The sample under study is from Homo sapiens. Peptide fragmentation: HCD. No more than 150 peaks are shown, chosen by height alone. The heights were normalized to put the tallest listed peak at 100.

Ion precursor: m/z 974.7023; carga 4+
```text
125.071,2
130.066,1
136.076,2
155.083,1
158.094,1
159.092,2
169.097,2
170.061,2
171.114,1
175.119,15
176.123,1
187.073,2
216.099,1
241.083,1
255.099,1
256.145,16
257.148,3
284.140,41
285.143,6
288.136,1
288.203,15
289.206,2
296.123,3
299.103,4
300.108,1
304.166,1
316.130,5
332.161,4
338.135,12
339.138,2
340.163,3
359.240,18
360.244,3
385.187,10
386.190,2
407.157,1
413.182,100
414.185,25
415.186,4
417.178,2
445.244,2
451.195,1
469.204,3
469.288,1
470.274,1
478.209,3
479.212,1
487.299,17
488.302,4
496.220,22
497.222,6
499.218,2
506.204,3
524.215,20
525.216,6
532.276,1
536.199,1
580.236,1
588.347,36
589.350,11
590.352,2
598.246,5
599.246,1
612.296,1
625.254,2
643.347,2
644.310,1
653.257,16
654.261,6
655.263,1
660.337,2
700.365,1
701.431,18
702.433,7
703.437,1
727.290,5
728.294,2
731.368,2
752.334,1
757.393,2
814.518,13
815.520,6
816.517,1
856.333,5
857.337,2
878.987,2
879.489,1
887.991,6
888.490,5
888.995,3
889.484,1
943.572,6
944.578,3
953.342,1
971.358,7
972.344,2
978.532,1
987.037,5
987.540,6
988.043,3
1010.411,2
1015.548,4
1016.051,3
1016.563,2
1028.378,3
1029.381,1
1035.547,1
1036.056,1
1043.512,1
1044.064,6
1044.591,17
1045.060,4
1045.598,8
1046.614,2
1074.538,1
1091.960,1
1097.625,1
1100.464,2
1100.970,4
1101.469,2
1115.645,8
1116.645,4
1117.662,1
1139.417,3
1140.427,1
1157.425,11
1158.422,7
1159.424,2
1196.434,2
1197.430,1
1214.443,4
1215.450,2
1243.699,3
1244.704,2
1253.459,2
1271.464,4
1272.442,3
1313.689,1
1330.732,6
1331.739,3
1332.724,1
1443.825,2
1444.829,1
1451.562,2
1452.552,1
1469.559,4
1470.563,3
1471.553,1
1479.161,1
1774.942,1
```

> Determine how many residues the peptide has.
Peptide length = 36 residues.

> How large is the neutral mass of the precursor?
First m/z − 1.00728, then × 4: 3894.780 Da.

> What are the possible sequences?
[-17.0265]-QEPWEPGGQEEEEDGEGGPTPAYLSQATELITQALR
Certainty: high

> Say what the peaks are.
136.076 imm. Y, 155.083 internal-PG, 158.094 y1-NH3, 159.092 imm. W, 169.097 internal-PA, 175.119 y1, 176.123 y1 iso1, 187.073 internal-GE, 216.099 internal-SQ, 241.083 b2, 256.145 internal-PW-CO, 257.148 internal-PW-CO iso1, 284.140 internal-PW, 285.143 internal-PW iso1, 288.136 internal-WE-CO, 288.203 y2, 289.206 y2 iso1, 316.130 internal-WE, 332.161 internal-PAY, 338.135 b3, 339.138 b3 iso1, 340.163 internal-PGGQ, 359.240 y3, 360.244 y3 iso1, 413.182 internal-EPW, 414.185 internal-EPW iso1, 415.186 internal-EPW iso2, 445.244 internal-PAYL, 469.204 internal-PGGQE, 469.288 y4-H2O, 470.274 y4-NH3, 487.299 y4, 488.302 y4 iso1, 496.220 a4, 497.222 a4 iso1, 506.204 b4-H2O, 524.215 b4, 525.216 b4 iso1, 532.276 internal-PAYLS, 588.347 y5, 589.350 y5 iso1, 590.352 y5 iso2, 598.246 internal-PGGQEE, 599.246 internal-PGGQEE iso1, 643.347 internal-PTPAYL, 653.257 b5, 654.261 b5 iso1, 655.263 b5 iso2, 660.337 internal-PAYLSQ, 701.431 y6, 702.433 y6 iso1, 703.437 y6 iso2, 814.518 y7, 815.520 y7 iso1, 816.517 y7 iso2, 878.987 y16-H2O++, 879.489 y16-H2O++ iso1, 887.991 y16++, 888.490 y16++ iso1, 888.995 y16++ iso2, 978.532 y18-NH3++, 987.037 y18++, 987.540 y18++ iso1, 988.043 y18++ iso2, 1015.548 y19++, 1016.051 y19++ iso1, 1044.064 y20++, 1097.625 y10-H2O, 1115.645 y10, 1116.645 y10 iso1, 1243.699 y11, 1244.704 y11 iso1, 1330.732 y12, 1331.739 y12 iso1, 1443.825 y13, 1444.829 y13 iso1

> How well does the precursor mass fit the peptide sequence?
Calculated m/z: 974.7000; error: +2.4 ppm.

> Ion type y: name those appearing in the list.
y1, y2, y3, y4, y5, y6, y7, y10, y11, y12, y13, y16, y18, y19 and y20.

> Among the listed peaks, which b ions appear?
b2, b3, b4 and b5.